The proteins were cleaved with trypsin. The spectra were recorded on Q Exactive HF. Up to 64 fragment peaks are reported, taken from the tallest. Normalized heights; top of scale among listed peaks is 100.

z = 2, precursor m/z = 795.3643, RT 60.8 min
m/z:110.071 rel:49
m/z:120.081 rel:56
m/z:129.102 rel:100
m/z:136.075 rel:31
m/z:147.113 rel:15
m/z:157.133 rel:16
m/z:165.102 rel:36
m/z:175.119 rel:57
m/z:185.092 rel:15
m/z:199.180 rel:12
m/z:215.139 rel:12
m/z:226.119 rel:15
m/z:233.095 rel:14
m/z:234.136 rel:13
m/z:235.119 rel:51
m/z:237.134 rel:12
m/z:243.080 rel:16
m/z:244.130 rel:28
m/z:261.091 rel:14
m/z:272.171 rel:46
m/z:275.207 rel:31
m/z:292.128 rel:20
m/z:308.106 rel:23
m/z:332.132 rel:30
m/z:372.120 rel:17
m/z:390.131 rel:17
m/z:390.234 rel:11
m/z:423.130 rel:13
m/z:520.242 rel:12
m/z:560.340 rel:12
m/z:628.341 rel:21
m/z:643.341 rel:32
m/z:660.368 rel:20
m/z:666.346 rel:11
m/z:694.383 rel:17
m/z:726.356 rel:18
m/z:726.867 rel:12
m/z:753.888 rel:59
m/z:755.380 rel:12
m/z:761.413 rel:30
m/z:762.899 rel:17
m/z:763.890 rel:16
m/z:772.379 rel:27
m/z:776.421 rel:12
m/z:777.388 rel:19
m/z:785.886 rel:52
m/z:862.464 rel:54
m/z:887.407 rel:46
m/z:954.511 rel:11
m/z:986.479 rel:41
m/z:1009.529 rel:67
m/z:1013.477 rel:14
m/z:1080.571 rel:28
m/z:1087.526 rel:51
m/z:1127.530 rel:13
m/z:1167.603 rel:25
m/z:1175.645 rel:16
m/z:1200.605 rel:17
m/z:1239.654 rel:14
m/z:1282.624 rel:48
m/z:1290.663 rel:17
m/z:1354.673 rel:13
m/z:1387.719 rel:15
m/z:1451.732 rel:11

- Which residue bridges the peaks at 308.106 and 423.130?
  Observed 115.024, residue mass 115.027, matched to aspartate (D).

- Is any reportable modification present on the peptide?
  Yes, report carbamidomethylation on C2.

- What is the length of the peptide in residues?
  Length: 14 residues.

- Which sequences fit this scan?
  1) FC(cam)DSAFTTSGELVR | almost certain

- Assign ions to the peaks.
  m/z 175.119: y(1)
m/z 660.368: y(6)
m/z 761.413: y(7)
m/z 862.464: y(8)
m/z 1009.529: y(9)
m/z 1080.571: y(10)
m/z 1167.603: y(11)
m/z 1282.624: y(12)
m/z 308.106: b(2)
m/z 423.130: b(3)
m/z 643.341: y(6)-NH3
m/z 120.081: imm(F)
Further peaks fit a co-eluting peptide: EMELTVDEPIEER (2+, m/z 795.37): b(2) 261.091, b(3) 390.131, y(6) 772.379, y(7) 887.407, y(8) 986.479, y(9) 1087.526, y(10) 1200.605